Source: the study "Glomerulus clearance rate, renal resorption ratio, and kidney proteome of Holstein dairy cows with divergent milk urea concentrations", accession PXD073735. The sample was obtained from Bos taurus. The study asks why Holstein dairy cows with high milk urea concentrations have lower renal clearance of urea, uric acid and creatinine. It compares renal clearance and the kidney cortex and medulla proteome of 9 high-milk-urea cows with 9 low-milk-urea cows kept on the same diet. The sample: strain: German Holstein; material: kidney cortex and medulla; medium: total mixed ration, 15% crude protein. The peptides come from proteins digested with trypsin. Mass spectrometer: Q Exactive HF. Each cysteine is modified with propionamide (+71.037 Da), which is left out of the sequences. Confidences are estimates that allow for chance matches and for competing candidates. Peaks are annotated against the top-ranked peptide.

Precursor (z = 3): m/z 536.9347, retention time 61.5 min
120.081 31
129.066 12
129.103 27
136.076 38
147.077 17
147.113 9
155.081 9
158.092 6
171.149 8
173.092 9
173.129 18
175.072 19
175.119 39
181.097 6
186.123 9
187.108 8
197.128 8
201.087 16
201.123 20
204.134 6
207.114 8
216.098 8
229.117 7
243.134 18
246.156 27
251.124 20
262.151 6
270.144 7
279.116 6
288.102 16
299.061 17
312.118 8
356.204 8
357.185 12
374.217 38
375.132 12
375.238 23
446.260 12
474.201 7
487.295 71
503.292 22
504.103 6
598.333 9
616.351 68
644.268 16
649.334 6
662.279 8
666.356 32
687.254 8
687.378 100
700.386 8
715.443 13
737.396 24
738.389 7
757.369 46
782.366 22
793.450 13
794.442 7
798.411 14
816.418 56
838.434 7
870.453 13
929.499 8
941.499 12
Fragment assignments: y1 = 175.119; y2 = 246.156; y3 = 374.217; y4 = 487.295; y5 = 616.351; y6 = 687.378; y7 = 816.418; y8 = 929.499; b2 = 175.072; y1-NH3 = 158.092; y3-H2O = 356.204; y3-NH3 = 357.185; y5-H2O = 598.333; y7-H2O = 798.411; b3-H2O = 288.102; b4-H2O = 375.132; b5-H2O = 474.201; b7-H2O = 662.279; a2 = 147.077; internal EA-CO = 173.092; internal VT-CO = 173.129; internal SV = 187.108; internal EA = 201.087; internal VT = 201.123; internal LE = 243.134
ID: SSMSVTSLEAELQAR
Certainty: 99%
Mods: none; Chemical formula: C65H113N19O26S; Backbone bonds with an ion: 9 of 14; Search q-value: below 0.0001; Organism: Bos taurus; Stretches of unproven order: M3-S7